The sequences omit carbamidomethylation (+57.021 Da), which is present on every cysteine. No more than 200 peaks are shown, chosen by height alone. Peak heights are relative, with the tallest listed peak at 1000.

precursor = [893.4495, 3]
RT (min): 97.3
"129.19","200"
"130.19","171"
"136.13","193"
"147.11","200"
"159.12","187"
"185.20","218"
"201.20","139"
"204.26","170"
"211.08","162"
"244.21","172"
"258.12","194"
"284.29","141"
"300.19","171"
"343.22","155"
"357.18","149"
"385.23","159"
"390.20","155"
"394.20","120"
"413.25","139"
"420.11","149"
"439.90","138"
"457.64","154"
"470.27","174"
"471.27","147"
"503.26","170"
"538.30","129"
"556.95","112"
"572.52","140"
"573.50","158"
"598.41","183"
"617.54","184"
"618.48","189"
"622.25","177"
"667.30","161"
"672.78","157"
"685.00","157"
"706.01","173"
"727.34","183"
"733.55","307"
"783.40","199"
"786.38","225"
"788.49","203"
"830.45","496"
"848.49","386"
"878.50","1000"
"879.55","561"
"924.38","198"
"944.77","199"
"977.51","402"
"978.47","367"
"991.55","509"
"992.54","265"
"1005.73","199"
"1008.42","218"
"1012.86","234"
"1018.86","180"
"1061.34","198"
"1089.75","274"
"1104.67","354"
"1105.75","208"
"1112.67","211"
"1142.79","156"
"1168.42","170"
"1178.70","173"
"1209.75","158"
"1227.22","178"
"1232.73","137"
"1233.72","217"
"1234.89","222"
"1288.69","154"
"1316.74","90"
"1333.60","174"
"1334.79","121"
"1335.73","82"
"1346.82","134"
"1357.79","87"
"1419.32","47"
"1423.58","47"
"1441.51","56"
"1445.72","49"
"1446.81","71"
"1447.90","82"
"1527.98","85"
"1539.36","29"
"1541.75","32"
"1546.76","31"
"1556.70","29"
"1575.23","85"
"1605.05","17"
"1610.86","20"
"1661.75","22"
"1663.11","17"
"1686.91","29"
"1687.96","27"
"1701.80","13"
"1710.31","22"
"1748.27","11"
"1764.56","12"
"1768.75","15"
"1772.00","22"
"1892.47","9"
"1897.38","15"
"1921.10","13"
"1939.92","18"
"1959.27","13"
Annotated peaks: 147.11 is y1 +K | 878.50 is y7 | 439.90 is y7 2+ | 991.55 is y8 +L | 1104.67 is y9 +I | 1232.73 is y10 +Q | 258.12 is b2 +KE | 830.45 is b8 | 977.51 is b9 +F | 1333.60 is b12 +PCV | 1446.81 is b13 +L | 1209.75 is b21 2+ | 129.19 is y1-H2O | 244.21 is y2-NH3 | 390.20 is y3-H2O | 1556.70 is b14-H2O | 503.26 is a5 | 667.30 is y5 or b12 2+ | 879.55 is y7 iso1 | 992.54 is y8 iso1 | 1105.75 is y9 iso1 | 1334.79 is b12 iso1
Call: KESADEAVFPCVLQILPNCVFNK - 0.99
Modified residues: only the fixed ones
Measured neutral mass: 2677.327 Da

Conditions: The sample analysed here came from Arabidopsis thaliana. Anti-GFP or anti-MYC trap immunoprecipitation from 10-day-old seedlings in modified RIPA buffer; single SDS-PAGE gel slice, in-gel trypsin/LysC digestion; nanoLC C18 100-min gradient on Orbitrap Fusion, HCD MS/MS in ion trap. The sample: material: seedlings; time: 10 days old. Enzyme used for proteolysis: trypsin. MS instrument: Orbitrap Fusion. Fragment m/z values are accurate only to about 0.5.